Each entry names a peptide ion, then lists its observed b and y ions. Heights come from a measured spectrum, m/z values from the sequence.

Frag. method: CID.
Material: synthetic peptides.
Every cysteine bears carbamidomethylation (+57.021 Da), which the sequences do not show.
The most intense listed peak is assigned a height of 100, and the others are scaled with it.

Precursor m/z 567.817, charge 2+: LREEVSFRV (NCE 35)
264.642;1% (b4++)
270.192;22% (b2)
274.187;4% (y2)
304.182;2% (y5++)
314.177;2% (b5++)
357.693;5% (b6++)
368.703;4% (y6++)
399.235;23% (b3)
421.256;13% (y3)
431.227;2% (b7++)
433.224;5% (y7++)
508.288;79% (y4)
509.277;100% (b8++)
511.275;31% (y8++)
528.278;59% (b4)
607.356;51% (y5)
627.346;27% (b5)
714.378;24% (b6)
736.399;29% (y6)
861.446;29% (b7)
865.441;59% (y7)
1017.548;2% (b8)

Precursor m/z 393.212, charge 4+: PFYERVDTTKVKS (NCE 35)
231.158;1% (y4++)
234.145;2% (y2)
245.128;8% (b2)
281.682;2% (y5++)
332.205;30% (y6++)
333.213;10% (y3)
345.205;4% (y9+++)
347.171;2% (b5++)
408.192;2% (b3)
413.212;2% (b10+++)
439.253;2% (y8++)
442.574;57% (y11+++)
446.235;2% (b11+++)
454.219;41% (b7++)
461.308;7% (y4)
488.933;44% (b12+++)
491.596;100% (y12+++)
504.743;5% (b8++)
517.304;3% (y9++)
537.234;4% (b4)
555.267;4% (b9++)
562.356;2% (y5)
581.825;12% (y10++)
619.314;7% (b10++)
663.404;21% (y6)
668.848;2% (b11++)
693.336;4% (b5)

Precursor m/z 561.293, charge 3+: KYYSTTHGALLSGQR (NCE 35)
292.166;1% (b2)
360.199;6% (y3)
441.211;6% (b7++)
447.231;17% (y4)
469.762;15% (y9++)
505.241;18% (b9++)
520.286;2% (y10++)
542.261;2% (b4)
570.810;1% (y11++)
614.326;8% (y12++)
618.325;7% (b11++)
661.841;3% (b12++)
673.399;12% (y6)
695.857;20% (y13++)
744.356;8% (b6)
754.381;2% (b14++)
777.389;100% (y14++)
801.458;16% (y8)
881.415;2% (b7)
938.437;2% (b8)

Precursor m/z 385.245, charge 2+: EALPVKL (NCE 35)
132.102;3% (y1)
201.087;3% (b2)
228.663;17% (y4++)
260.197;13% (y2)
285.205;5% (y5++)
314.171;5% (b3)
359.265;5% (y3)
456.318;100% (y4)
569.402;4% (y5)
638.387;1% (b6)

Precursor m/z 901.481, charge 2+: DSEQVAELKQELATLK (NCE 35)
260.197;2% (y2)
332.109;5% (b3)
361.245;12% (y3)
432.282;12% (y4)
460.167;14% (b4)
465.785;1% (y8++)
500.751;2% (b9++)
522.327;3% (y9++)
545.366;14% (y5)
559.236;16% (b5)
564.780;2% (b10++)
622.366;8% (y11++)
629.302;3% (b11++)
630.273;8% (b6)
671.901;11% (y12++)
674.408;12% (y6)
685.844;7% (b12++)
721.362;5% (b13++)
735.930;23% (y13++)
759.316;19% (b7)
771.886;6% (b14++)
800.451;8% (y14++)
802.467;38% (y7)
828.428;6% (b15++)
843.967;58% (y15++)
872.400;26% (b8)
930.562;51% (y8)
1000.495;3% (b9)
1043.646;49% (y9)
1128.553;7% (b10)
1172.688;43% (y10)
1243.726;100% (y11)
1257.596;17% (b11)
1342.794;24% (y12)
1370.680;9% (b12)
1441.717;6% (b13)
1470.853;3% (y13)
1542.765;6% (b14)
1655.849;5% (b15)

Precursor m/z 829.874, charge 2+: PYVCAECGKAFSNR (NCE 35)
261.123;18% (b2)
289.162;3% (y2)
360.192;13% (b3)
376.194;17% (y3)
470.227;2% (y8++)
520.222;10% (b4)
523.262;33% (y4)
570.267;5% (y10++)
591.260;8% (b5)
594.299;60% (y5)
642.281;2% (b11++)
650.282;42% (y11++)
699.816;100% (y12++)
720.302;19% (b6)
722.394;11% (y6)
779.416;41% (y7)
781.348;36% (y13++)
880.333;9% (b7)
937.354;4% (b8)
939.447;68% (y8)
1065.449;25% (b9)
1068.489;52% (y9)
1136.486;18% (b10)
1139.526;52% (y10)
1283.555;21% (b11)
1299.557;60% (y11)
1370.587;4% (b12)
1398.625;18% (y12)
1484.630;6% (b13)
1561.689;2% (y13)

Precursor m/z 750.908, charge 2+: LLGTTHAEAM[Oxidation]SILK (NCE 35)
260.197;11% (y2)
373.281;4% (y3)
460.313;15% (y4)
486.292;4% (b5)
508.266;30% (y9++)
521.255;4% (b10++)
558.790;15% (y10++)
564.771;11% (b11++)
607.348;19% (y5)
609.313;15% (y11++)
621.313;7% (b12++)
623.351;30% (b6)
637.824;100% (y12++)
677.855;4% (b13++)
678.385;30% (y6)
694.388;67% (b7)
807.428;44% (y7)
823.431;19% (b8)
878.465;74% (y8)
894.468;11% (b9)
1015.524;67% (y9)
1041.503;15% (b10)
1116.572;30% (y10)
1128.535;11% (b11)
1241.620;22% (b12)
1274.641;19% (y12)
1354.703;26% (b13)

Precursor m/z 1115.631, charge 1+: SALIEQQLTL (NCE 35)
385.245;1% (b4)
474.292;2% (y4)
514.287;3% (b5)
602.351;4% (y5)
642.346;7% (b6)
731.393;5% (y6)
770.404;31% (b7)
844.477;3% (y7)
883.488;92% (b8)
957.562;5% (y8)
984.536;100% (b9)

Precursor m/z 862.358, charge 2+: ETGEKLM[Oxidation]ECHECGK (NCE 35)
364.165;18% (y3)
417.162;5% (b4)
493.208;22% (y4)
630.266;16% (y5)
654.281;15% (y10++)
658.341;16% (b6)
680.779;11% (b11++)
718.802;11% (y11++)
747.313;100% (y12++)
760.794;22% (b12++)
789.305;42% (b13++)
790.297;33% (y6)
797.837;82% (y13++)
805.376;20% (b7)
919.340;73% (y7)
934.419;16% (b8)
1066.375;45% (y8)
1179.459;56% (y9)
1231.508;9% (b10)
1307.554;4% (y10)
1360.551;5% (b11)
1493.618;13% (y12)